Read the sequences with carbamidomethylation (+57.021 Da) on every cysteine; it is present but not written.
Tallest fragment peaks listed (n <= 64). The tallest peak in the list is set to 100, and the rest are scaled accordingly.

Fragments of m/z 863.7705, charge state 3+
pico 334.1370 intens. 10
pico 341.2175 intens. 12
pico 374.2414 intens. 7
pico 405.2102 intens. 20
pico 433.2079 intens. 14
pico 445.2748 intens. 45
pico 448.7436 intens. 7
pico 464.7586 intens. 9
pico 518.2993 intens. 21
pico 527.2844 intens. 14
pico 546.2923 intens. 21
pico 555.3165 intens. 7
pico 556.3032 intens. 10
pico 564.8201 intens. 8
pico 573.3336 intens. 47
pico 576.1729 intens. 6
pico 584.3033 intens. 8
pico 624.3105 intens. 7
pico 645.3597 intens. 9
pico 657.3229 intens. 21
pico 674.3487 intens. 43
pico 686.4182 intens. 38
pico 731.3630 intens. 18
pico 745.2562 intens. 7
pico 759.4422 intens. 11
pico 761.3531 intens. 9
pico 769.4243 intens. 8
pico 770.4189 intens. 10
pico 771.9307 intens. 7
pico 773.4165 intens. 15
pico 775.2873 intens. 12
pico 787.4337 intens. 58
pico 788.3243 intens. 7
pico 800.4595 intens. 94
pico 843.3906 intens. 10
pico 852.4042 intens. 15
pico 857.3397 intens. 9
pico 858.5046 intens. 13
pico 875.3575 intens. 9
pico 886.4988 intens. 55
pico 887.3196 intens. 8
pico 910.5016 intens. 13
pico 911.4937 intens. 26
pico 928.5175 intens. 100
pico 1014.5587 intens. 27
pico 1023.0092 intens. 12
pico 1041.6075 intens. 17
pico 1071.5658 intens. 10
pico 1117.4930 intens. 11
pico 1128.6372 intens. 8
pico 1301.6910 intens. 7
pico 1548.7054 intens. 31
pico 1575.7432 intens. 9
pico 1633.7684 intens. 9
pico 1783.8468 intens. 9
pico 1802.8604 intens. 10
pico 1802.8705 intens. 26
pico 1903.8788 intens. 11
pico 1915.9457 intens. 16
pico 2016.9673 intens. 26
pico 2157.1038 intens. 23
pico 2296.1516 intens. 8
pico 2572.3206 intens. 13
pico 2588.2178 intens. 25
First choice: FEGVLQLVQDCGDSLQNLQAQVK
Est. probability: 99%
Monoisotopic mass: 2588.2905 Da
Precursor error: -0.3 ppm
Intensity explained: 76%
Bond coverage: 15 of 22
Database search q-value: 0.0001
Measured neutral mass: 2588.290 Da
Order not fixed by the main ion series: F1-G3, D10-D13, Q21-K23
Identified fragments: y(8) at 928.52, y(7) at 800.46, b(7) at 787.43, b(8) at 886.50, y(5) at 573.33, y(4) at 445.27, b(6) at 674.35, y(6) at 686.42, b(14) at 1548.71, b(9) at 1014.56, y(8)-NH3 at 911.49, y(16) at 1802.87, b(18) at 2016.97, y(19) at 2157.10, b(6)-NH3 at 657.32, a(5) at 518.30, b(5) at 546.29, a(4) at 405.21, y(9) at 1041.61, y(17) at 1915.95, y(15)^2 at 852.40, b(4) at 433.21, a(8) at 858.50, int(VLQ) at 341.22, b(17) at 1903.88, a(7) at 759.44, b(3) at 334.14, y(15)-H2O^2 at 843.39, y(5)-NH3 at 556.30, y(8)^2 at 464.76, y(14) at 1575.74, y(10)^2 at 564.82, b(7)-H2O at 769.42, y(10) at 1128.64, y(21)-NH3 at 2296.15, y(3) at 374.24

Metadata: Protein cleavage by trypsin. Instrument used: timsTOF Pro.